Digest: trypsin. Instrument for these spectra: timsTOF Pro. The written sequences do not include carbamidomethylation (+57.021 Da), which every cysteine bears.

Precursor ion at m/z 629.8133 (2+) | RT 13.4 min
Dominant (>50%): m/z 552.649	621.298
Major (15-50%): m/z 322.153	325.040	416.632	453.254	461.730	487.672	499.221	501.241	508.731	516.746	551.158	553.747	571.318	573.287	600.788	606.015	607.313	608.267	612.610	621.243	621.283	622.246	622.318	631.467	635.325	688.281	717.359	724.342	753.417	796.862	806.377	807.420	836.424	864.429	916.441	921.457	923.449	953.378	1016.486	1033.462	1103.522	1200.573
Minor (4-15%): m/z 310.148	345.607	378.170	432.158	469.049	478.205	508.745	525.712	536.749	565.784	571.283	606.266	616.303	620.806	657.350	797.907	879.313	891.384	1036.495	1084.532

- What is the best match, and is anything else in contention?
  RAPQYTFGYR - confident, 98%

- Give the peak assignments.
  621.298  precursor-NH3++
717.359  b6+
453.254  b4+
806.377  y6+
864.429  b7+
921.457  b8+
916.441  y7-H2O+
378.170  y3-NH3+
1084.532  b9+
620.806  precursor-H2O++

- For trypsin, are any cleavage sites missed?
  1; cleavage was missed after R1.

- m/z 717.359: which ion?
  m/z 717.359 is due to b6+, that is, the first 6 residues (RAPQYT), charge 1+.

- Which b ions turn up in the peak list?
  b4, b6, b7, b8 and b9.